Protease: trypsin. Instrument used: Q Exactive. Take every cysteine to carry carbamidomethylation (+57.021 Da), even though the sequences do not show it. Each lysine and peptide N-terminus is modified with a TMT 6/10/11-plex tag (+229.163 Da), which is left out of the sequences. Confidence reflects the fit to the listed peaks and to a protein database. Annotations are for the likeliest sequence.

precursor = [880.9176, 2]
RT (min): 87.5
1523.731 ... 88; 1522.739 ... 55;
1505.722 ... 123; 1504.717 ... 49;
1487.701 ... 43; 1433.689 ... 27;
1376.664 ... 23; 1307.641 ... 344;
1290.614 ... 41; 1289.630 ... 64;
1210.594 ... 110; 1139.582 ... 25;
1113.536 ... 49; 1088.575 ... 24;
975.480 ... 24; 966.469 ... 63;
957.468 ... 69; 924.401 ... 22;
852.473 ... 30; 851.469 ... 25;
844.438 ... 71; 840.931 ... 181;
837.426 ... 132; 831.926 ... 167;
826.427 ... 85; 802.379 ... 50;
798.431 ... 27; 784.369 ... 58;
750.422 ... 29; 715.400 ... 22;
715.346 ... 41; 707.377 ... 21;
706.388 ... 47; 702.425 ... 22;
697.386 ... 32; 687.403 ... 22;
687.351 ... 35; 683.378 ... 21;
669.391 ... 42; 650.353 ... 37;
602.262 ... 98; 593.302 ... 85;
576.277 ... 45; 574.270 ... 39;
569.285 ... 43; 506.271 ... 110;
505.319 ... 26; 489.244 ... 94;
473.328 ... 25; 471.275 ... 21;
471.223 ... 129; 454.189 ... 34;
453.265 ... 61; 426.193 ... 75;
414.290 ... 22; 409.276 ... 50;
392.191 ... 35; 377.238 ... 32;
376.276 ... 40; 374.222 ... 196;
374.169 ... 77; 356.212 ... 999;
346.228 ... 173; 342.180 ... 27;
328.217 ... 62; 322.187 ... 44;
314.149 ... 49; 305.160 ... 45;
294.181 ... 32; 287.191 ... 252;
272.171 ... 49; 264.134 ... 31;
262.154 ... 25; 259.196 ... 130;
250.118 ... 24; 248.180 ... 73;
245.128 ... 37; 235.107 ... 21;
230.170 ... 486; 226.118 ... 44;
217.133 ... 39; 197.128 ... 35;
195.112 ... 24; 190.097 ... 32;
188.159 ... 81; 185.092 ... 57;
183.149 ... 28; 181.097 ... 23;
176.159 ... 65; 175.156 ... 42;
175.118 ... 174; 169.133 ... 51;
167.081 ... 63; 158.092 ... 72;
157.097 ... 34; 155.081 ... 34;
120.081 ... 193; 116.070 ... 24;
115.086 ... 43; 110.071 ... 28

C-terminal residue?
R, that is, arginine.

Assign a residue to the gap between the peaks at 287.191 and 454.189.
The gap is 166.998, which matches serine (S) with phosphorylation, residue mass 166.998.

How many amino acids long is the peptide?
Length: 13 residues.

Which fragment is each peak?
175.118: y1, 322.187: y2, 506.271: y4, 593.302: y5, 706.388: y6, 837.426: y7, 966.469: y8, 1113.536: y9, 1210.594: y10, 1307.641: y11, 287.191: b1, 454.189: b2, 924.401: b6, 158.092: y1-NH3, 305.160: y2-NH3, 392.191: y3-NH3, 489.244: y4-NH3, 576.277: y5-NH3, 1289.630: y11-H2O, 1290.614: y11-NH3, 1376.664: y12-H3PO4, 356.212: b2-H3PO4, 453.265: b3-H3PO4, 697.386: b5-H3PO4, 826.427: b6-H3PO4, 957.468: b7-H3PO4, 259.196: a1, 426.193: a2, 831.926: precursor-H3PO4(2+), 157.097: int SP-CO, 167.081: int SP-H2O, 185.092: int SP, 195.112: int PP, 217.133: int PF-CO, 235.107: int SF, 245.128: int PF, 342.180: int PPF, 374.169: int PFE, 471.223: int PPFE, 602.262: int PPFEM, 715.346: int PPFEML, 120.081: immonium F, 230.170: intact tag

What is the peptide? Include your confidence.
GS(+79.97)PPFEMLSPSFR [secure]

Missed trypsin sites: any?
No missed sites.

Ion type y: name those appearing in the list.
y1, y2, y4, y5, y6, y7, y8, y9, y10 and y11.

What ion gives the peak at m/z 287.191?
It is b1 at m/z 287.191: the first residue (G), charge 1+.

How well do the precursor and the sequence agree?
The calculated m/z comes out at 880.9177, for an error of -0.1 ppm.